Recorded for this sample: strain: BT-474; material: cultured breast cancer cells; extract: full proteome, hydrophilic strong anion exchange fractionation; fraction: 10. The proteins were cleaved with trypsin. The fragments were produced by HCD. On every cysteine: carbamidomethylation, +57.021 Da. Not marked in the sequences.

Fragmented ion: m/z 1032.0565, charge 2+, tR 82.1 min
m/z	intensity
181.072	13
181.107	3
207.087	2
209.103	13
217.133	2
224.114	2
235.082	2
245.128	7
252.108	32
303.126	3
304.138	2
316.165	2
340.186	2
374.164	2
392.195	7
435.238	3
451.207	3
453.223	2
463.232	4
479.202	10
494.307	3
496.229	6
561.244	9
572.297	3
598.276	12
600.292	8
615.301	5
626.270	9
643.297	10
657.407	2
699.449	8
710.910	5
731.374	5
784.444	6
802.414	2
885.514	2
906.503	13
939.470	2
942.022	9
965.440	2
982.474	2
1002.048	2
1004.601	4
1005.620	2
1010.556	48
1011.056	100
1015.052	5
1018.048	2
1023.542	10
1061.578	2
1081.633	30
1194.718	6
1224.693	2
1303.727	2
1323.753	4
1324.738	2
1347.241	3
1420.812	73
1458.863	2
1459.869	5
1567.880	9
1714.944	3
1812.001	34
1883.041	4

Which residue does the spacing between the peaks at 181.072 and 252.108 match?
A gap of 71.036 fits alanine (A), residue mass 71.037.

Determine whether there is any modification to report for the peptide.
Yes. To be listed: carbamylation on the N-terminus.

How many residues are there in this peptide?
The peptide is 18 residues long.

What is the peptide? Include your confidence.
- (carb)-HAPFFPELPVADQVALLR [very high]

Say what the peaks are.
699.45 y6, 885.51 y8, 1081.63 y10, 1194.72 y11, 1323.75 y12, 1420.81 y13, 710.91 y13(2+), 1567.88 y14, 784.44 y14(2+), 1714.94 y15, 1812.00 y16, 906.50 y16(2+), 1883.04 y17, 942.02 y17(2+), 181.07 b1, 252.11 b2, 496.23 b4, 643.30 b5, 982.47 b8, 224.11 a2, 615.30 a5, 1023.54 prec-NH3(2+), 217.13 int. PF-CO, 245.13 int. PF, 316.17 int. APF, 340.19 int. PEL, 392.20 int. PFF, 463.23 int. APFF, 731.37 int. PFFPEL

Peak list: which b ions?
b1, b2, b4, b5 and b8.

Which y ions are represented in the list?
y6, y8, y10, y11, y12, y13, y14, y15, y16 and y17.